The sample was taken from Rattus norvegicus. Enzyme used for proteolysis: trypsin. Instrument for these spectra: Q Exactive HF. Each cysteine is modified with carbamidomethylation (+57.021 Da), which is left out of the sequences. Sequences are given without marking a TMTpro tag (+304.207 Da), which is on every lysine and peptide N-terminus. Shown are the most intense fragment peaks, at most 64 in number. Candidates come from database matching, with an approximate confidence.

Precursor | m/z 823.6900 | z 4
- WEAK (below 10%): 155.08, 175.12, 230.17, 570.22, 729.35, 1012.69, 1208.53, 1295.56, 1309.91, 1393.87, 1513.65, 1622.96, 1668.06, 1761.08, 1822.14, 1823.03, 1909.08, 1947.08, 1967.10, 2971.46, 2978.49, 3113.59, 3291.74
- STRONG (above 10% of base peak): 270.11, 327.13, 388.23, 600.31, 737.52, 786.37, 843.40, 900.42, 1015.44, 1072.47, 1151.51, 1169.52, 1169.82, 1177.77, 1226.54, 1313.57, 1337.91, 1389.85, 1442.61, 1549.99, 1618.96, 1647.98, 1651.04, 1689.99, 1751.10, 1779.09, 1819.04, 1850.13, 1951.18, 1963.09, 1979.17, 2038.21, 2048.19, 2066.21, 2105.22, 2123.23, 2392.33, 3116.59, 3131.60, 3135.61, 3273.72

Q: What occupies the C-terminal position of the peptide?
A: Arginine, written R.

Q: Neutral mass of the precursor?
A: 3290.731 Da, the result of (m/z minus 1.00728) times 4.

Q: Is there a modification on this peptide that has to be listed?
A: Nope.

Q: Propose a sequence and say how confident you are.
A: KKPAPDTQAESGPGDGGGEPDGGVR 99%

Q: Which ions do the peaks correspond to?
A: GP internal at 155.08, y1 at 175.12, PGD internal at 270.11, GPGD internal at 327.13, y4 at 388.23, y6 at 600.31, y7 at 729.35, b1 at 737.52, y8 at 786.37, y9 at 843.40, y10 at 900.42, y11 at 1015.44, y12 at 1072.47, y13-18 at 1151.51, y13 at 1169.52, b2 at 1169.82, y14-18 at 1208.53, y14 at 1226.54, y15-18 at 1295.56, a4 at 1309.91, y15 at 1313.57, b4 at 1337.91, y16 at 1442.61, y17 at 1513.65, b6 at 1549.99, b7 at 1651.04, a8 at 1751.10, b8-18 at 1761.08, b8 at 1779.09, a9 at 1822.14, b9 at 1850.13, a10 at 1951.18, b10 at 1979.17, a11 at 2038.21, b11-18 at 2048.19, b11 at 2066.21, b12-18 at 2105.22, b12 at 2123.23, b15 at 2392.33, parent at 3291.74

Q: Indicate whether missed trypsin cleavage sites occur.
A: 1 found, after K1.

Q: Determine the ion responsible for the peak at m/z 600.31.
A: For m/z 600.31, the assignment is y6: the last 6 residues (PDGGVR), charge 1+.

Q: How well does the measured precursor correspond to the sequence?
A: The theoretical m/z is 823.6901, which gives an error of -0.1 ppm.